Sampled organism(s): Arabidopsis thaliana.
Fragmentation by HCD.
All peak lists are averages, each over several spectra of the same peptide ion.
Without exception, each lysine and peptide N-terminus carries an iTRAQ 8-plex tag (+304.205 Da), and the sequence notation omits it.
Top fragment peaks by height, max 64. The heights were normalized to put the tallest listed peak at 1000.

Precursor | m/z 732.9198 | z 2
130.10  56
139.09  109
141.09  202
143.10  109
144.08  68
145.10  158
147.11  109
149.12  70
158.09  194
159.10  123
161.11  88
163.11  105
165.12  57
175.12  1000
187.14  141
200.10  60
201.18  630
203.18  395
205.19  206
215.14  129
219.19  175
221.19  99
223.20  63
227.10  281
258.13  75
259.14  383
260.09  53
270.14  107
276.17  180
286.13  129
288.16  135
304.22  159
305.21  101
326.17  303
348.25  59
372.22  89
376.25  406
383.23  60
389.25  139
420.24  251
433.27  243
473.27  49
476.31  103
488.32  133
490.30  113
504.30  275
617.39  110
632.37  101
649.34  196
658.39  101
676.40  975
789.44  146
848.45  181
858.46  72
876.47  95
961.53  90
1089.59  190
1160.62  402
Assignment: AGALGDSVTITR
Conf.: very strong
Modified residues: only the fixed ones | Backbone bonds with an ion: 10 of 11 | Organism: Arabidopsis thaliana | Residues the ladder does not order: G5-D6
Fragment matches:
y1: 175.12
y2: 276.17
y3: 389.25
y4: 490.30
y6: 676.40
y8: 848.45
y9: 961.53
y11: 1089.59
b1: 376.25
b2: 433.27
b3: 504.30
b4: 617.39
b6: 789.44
b7: 876.47
y1-NH3: 158.09
y2-NH3: 259.14
y3-NH3: 372.22
y4-NH3: 473.27
y6-H2O: 658.39
b7-H2O: 858.46
a1: 348.25
a3: 476.31
internal TI-CO: 187.14
internal TI: 215.14
internal GDS: 260.09
internal SVT-H2O: 270.14
internal SVT: 288.16
cleaved tag: 305.21